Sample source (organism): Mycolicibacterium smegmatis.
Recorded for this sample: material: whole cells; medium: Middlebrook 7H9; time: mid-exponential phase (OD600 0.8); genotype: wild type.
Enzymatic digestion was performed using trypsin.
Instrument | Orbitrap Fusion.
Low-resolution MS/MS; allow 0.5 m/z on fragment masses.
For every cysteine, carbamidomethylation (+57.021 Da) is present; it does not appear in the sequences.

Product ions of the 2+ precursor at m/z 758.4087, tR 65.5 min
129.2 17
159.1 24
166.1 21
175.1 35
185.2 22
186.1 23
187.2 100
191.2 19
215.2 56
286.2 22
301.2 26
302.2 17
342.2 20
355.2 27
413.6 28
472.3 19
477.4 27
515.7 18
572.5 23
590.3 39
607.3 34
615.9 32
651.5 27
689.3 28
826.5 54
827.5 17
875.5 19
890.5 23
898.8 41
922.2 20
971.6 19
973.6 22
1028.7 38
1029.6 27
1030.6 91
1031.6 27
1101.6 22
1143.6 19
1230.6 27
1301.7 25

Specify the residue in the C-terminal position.
Arginine, symbol R.

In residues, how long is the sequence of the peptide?
It contains 14 residues.

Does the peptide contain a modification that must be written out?
None to report.

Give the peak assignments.
175.1 [y1], 477.4 [y4], 590.3 [y5], 689.3 [y6], 826.5 [y7], 413.6 [y7 2+], 973.6 [y8], 1030.6 [y9], 515.7 [y9 2+], 1143.6 [y10], 572.5 [y10 2+], 1230.6 [y11], 615.9 [y11 2+], 1301.7 [y12], 651.5 [y12 2+], 215.2 [b2], 286.2 [b3], 827.5 [b8], 355.2 [b4-H2O], 187.2 [a2], 1031.6 [y9 isotope]

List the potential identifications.
  TLASLGFHVICAAR [99%]